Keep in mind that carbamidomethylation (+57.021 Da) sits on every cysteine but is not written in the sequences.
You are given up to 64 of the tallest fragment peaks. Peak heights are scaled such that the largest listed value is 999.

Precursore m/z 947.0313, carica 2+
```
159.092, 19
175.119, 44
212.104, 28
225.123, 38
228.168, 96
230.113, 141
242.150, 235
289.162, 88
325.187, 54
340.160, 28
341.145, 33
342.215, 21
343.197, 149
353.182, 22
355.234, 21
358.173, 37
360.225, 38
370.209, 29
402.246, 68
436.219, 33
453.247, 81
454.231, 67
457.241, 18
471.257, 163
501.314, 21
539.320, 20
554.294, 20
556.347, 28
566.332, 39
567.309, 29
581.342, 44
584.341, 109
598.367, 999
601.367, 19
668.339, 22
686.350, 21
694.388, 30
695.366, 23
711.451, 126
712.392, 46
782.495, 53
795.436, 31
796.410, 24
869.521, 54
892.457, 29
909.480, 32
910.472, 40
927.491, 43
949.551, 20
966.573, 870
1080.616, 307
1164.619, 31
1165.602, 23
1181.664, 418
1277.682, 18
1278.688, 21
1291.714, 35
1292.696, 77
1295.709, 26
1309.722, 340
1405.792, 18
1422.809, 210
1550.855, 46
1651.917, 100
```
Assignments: 175.12 y1 +R; 289.16 y2 +N; 402.25 y3 +I; 501.31 y4 +V; 598.37 y5 +P; 711.45 y6 +I; 782.50 y7 +A; 869.52 y8 +S; 966.57 y9 +P; 1080.62 y10 +N; 1181.66 y11 +T; 1309.72 y12 +Q; 1422.81 y13 +L; 1550.86 y14 +Q; 1651.92 y15 +T; 242.15 b2 +IQ; 343.20 b3 +T; 471.26 b4 +Q; 584.34 b5 +L; 927.49 b8 +QTN; 581.34 y5-NH3; 949.55 y9-NH3; 1291.71 y12-H2O; 1292.70 y12-NH3; 1405.79 y13-NH3; 225.12 b2-NH3; 325.19 b3-H2O; 453.25 b4-H2O; 454.23 b4-NH3; 566.33 b5-H2O; 567.31 b5-NH3; 694.39 b6-H2O; 695.37 b6-NH3; 795.44 b7-H2O; 909.48 b8-H2O; 910.47 b8-NH3; 1277.68 b12-H2O; 556.35 a5; 212.10 internal-NP; 230.11 internal-QT; 340.16 internal-QTQ-H2O; 358.17 internal-QTQ; 370.21 internal-QLQ; 457.24 internal-LQTN; 1278.69 b12-H2O 13C
Matches:
1) IQTQLQTNPSAIPVINR, 0.99
PTMs: none; Calculated mass: 1892.0480 Da; Matched intensity: 91%; Cleavages seen: 15 of 16; Protein: Aminopeptidase (LOC111767504, A0A3Q2KXH2); Position in protein: 642-658; Species: Equus caballus; Observed mass: 1892.048 Da; Order taken from the database: I1-Q2

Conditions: The sample material stems from Equus caballus. Sample details: material: spermatozoa (semen pellet). Digestion of the proteins employed trypsin. Fragment spectra were generated by HCD and measured on Q Exactive HF.